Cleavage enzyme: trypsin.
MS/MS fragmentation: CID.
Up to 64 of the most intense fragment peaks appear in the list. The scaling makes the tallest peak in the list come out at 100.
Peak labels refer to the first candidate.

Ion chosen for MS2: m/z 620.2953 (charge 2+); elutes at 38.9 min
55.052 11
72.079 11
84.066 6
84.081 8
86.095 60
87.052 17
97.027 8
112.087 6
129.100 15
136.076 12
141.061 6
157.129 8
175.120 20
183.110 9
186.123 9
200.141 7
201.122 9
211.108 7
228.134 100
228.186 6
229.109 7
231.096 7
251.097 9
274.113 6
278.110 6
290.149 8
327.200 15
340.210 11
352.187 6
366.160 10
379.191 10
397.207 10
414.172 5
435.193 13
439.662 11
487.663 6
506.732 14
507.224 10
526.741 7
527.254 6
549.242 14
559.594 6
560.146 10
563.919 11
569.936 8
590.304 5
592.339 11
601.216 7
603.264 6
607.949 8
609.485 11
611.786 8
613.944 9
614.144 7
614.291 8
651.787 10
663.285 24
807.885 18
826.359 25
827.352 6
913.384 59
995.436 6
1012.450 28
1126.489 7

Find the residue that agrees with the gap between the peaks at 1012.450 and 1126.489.
The difference is 114.039, which corresponds to asparagine (N), residue mass 114.043.

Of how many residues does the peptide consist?
Length: 10 residues.

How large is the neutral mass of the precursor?
Mass (neutral) 1238.576 Da, computed as (m/z − 1.00728) × 2.

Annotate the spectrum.
175.120 = y1+ | 290.149 = y2+ | 549.242 = y4+ | 663.285 = y5+ | 826.359 = y6+ | 913.384 = y7+ | 1012.450 = y8+ | 506.732 = y8++ | 1126.489 = y9+ | 228.134 = b2+ | 327.200 = b3+ | 995.436 = y8-NH3+ | 211.108 = b2-NH3+ | 397.207 = b4-NH3+ | 200.141 = a2+ | 611.786 = parent-NH3++ | 72.079 = V immonium | 86.095 = L/I immonium | 112.087 = R-NH3 immonium | 136.076 = Y immonium

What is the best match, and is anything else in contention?
LNVSYNC[Carbamidomethyl]VDR, 99%

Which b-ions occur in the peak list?
b2 and b3.

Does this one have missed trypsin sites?
No.

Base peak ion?
Ion b2+ is the peak at m/z 228.134: the first 2 residues (LN), charge 1+.

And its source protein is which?
Acetate--CoA ligase (acs, I3R2Y1), residues 80 to 89.